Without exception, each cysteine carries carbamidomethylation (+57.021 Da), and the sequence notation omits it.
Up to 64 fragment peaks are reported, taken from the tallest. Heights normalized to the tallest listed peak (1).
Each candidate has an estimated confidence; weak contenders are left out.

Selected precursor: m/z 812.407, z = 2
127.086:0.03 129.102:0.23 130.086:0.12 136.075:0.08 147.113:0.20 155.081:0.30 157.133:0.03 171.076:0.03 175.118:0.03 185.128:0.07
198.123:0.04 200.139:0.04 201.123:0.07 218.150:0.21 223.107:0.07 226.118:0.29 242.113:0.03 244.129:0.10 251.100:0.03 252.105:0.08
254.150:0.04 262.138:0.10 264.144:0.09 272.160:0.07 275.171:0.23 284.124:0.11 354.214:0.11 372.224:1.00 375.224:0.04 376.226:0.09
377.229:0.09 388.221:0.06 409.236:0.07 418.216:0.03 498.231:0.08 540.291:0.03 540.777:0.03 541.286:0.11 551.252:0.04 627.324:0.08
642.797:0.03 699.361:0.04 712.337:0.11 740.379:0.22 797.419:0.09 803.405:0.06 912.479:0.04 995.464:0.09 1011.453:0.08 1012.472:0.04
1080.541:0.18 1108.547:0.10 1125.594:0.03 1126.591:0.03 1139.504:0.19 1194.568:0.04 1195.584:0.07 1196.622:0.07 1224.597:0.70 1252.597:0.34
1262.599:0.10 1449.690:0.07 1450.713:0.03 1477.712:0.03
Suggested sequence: GSPGEAGRP(ox)GEAGLPGAK
Est. probability: 65%
Precursor neutral mass: 1622.799 Da
Fragment assignments:
127.086 → PG-CO internal
129.102 → y1-H2O
130.086 → y1-NH3
147.113 → y1
155.081 → PG internal
171.076 → P(ox)G internal
200.139 → y2-H2O
201.123 → y2-NH3
218.150 → y2
226.118 → PGA internal
242.113 → b3
275.171 → y3
284.124 → PGE internal
354.214 → y4-H2O
372.224 → y4
712.337 → b8
740.379 → y16(2+)
803.405 → parent-H2O(2+)
912.479 → y10
1011.453 → b11
1125.594 → y12
1126.591 → y12 13C
1139.504 → b13
1224.597 → a14
1252.597 → b14
1477.712 → b17

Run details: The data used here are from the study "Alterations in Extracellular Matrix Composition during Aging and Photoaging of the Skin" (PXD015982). The sample is from Homo sapiens. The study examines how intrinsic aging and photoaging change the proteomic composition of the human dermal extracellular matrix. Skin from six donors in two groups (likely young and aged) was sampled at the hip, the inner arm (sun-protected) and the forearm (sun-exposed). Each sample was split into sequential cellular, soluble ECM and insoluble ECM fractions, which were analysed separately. Cryo-milled skin was extracted step-wise into a cellular fraction (NaCl/CHAPS), a soluble ECM fraction (chaotrope) and an insoluble ECM fraction (CNBr digest). Each fraction was digested by FASP with trypsin and analysed by nanoLC C18 120-min gradient on an LTQ Orbitrap Velos with top-20 CID. Conditions of this sample: material: skin, hip. The enzyme used for digestion was trypsin. The instrument was LTQ Orbitrap Velos.